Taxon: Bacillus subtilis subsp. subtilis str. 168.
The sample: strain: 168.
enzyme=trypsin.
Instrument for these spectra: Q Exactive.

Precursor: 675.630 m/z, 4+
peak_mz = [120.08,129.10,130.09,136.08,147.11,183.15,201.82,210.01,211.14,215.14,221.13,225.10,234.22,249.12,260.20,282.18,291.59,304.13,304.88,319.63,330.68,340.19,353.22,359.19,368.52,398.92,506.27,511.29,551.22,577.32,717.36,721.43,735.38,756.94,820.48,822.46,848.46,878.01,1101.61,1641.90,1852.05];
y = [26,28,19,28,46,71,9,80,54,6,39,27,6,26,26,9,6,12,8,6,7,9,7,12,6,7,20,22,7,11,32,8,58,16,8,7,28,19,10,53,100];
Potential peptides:
- SHPLAATGLPLEGIALERELLEELK (prob. 0.90)
Modified residues: none
Calculated mass: 2698.4905 Da
Bonds covered: 10 of 24
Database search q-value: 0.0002
From protein: Nucleotide-binding protein YvcJ (yvcJ, O06973)
Precursor neutral mass: 2698.491 Da
Order taken from the database: S1-H2, P3-A5, T7-G8, G13-E23
Fragment ions: y(1)-H2O = 129.10 | y(1)-NH3 = 130.09 | y(1) = 147.11 | int. PL-CO = 183.15 | int. PL = 211.14 | b(2) = 225.10 | y(2) = 260.20 | int. PLA = 282.18 | b(7)-H2O²⁺ = 330.68 | int. PLE = 340.19 | int. PLAA = 353.22 | b(8)-H2O²⁺ = 359.19 | b(5) = 506.27 | int. PLAATG = 511.29 | b(6) = 577.32 | b(8)-H2O = 717.36 | b(8) = 735.38 | y(13)²⁺ = 756.94 | b(9) = 848.46 | y(15)²⁺ = 878.01 | y(14) = 1641.90 | y(16) = 1852.05